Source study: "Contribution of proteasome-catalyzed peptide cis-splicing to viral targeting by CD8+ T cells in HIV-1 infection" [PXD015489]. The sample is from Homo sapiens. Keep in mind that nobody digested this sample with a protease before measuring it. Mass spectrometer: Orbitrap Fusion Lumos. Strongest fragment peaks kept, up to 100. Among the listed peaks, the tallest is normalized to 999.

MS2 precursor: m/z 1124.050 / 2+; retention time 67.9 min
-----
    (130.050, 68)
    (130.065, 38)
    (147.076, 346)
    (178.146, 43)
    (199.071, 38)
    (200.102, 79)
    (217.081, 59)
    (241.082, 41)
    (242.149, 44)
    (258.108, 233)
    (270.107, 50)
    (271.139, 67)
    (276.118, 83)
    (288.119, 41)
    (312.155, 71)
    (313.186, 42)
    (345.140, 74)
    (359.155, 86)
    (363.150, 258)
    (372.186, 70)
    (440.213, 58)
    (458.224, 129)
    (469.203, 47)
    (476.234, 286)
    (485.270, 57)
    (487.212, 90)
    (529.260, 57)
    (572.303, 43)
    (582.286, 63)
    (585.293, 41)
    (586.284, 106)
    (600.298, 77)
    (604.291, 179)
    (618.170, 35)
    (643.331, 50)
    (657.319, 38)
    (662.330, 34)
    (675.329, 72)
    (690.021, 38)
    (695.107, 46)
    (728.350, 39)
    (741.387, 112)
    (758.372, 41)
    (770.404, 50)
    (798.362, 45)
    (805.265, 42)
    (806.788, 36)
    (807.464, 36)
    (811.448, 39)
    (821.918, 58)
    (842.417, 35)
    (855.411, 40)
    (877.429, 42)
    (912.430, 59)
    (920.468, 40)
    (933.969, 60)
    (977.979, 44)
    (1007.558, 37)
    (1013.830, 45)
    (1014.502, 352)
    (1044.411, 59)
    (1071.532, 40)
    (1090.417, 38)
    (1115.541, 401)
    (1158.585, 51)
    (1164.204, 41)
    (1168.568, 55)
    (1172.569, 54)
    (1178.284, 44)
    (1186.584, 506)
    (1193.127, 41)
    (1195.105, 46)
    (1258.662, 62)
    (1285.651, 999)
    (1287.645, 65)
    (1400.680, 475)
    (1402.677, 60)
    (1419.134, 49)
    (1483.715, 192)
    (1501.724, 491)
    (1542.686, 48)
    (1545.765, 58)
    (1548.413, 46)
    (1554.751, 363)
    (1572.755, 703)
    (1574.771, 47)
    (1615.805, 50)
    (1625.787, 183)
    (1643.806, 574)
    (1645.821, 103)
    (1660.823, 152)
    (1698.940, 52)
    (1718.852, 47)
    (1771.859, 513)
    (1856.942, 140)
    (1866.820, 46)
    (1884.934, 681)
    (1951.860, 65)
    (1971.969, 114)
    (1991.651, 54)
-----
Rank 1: LNEDLRSWTAVDTAAQISEQ
Assignment confidence: very strong, 99%
Mods: none | Formula: C95H151N27O36 | Calculated mass: 2246.0815 Da | Share of listed intensity explained: 78% | From protein: HLA class I histocompatibility antigen, alpha chain E (HLA-E, P13747) | Protein positions: 147-166 | Observed mass: 2246.085 Da
Identified fragments:
mz,ion
147.08,y1
276.12,y2
363.15,y3
476.23,y4
604.29,y5
675.33,y6
585.29,b5
741.39,b6
1014.50,b8
1115.54,b9
1186.58,b10
1285.65,b11
643.33,b11^2
1400.68,b12
1501.72,b13
1572.76,b14
1643.81,b15
1771.86,b16
1884.93,b17
1971.97,b18
130.05,y1-NH3
258.11,y2-H2O
345.14,y3-H2O
458.22,y4-H2O
586.28,y5-H2O
657.32,y6-H2O
728.35,y7-H2O
1168.57,b10-H2O
1483.72,b13-H2O
1554.75,b14-H2O
1625.79,b15-H2O
877.43,b16-H2O^2
933.97,b17-H2O^2
977.98,b18-NH3^2
1158.59,a10
1615.81,a15
1856.94,a17
199.07,int DT-H2O
200.10,int AQ
217.08,int DT
242.15,int QI
270.11,int DTA-H2O
271.14,int AAQ
288.12,int DTA
313.19,int AQI
359.16,int DTAA
372.19,int TAAQ